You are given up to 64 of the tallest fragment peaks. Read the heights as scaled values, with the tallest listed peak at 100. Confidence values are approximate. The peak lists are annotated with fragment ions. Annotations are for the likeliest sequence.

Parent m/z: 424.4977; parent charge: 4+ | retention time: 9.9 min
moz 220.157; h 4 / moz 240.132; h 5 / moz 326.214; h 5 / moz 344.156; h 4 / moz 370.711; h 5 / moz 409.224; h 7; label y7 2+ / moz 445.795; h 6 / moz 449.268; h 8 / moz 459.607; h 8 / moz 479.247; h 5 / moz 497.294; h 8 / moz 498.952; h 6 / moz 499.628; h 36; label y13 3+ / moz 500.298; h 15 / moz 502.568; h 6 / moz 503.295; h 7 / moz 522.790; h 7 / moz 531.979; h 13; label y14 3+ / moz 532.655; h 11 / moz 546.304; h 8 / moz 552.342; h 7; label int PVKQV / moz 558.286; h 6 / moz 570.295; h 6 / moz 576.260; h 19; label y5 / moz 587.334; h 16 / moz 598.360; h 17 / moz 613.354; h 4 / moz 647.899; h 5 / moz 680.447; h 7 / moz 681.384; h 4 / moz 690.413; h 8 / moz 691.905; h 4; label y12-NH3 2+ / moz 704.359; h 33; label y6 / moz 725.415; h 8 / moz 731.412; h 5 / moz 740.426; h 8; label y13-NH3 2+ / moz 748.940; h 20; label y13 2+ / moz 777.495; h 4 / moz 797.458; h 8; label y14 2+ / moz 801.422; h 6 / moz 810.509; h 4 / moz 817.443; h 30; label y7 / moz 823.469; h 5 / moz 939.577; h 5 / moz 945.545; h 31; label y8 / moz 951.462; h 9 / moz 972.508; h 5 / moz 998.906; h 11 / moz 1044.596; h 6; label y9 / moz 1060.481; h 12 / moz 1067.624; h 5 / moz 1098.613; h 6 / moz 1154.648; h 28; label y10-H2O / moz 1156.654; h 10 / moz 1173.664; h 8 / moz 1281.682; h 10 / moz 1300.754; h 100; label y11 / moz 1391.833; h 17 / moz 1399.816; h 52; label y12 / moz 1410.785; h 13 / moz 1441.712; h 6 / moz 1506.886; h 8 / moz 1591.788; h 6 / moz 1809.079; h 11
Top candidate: TPPVKQVKLKQRADS
How sure: high, 99%
Theoretical neutral mass: 1693.9839 Da | Precursor error: -13.1 ppm | Share of listed intensity explained: 52% | Protein: Microtubule-associated protein 1B (Map1b, P15205) | Position in protein: 527-541 | Neutral mass: 1693.962 Da

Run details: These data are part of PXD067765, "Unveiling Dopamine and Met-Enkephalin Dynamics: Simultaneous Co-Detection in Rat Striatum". Source species: Rattus norvegicus. Sample conditions: material: striatal slice releasate; extract: C18 microbead capture. A protease was not used on the sample before the peptides were measured. Acquired on timsTOF Pro 2.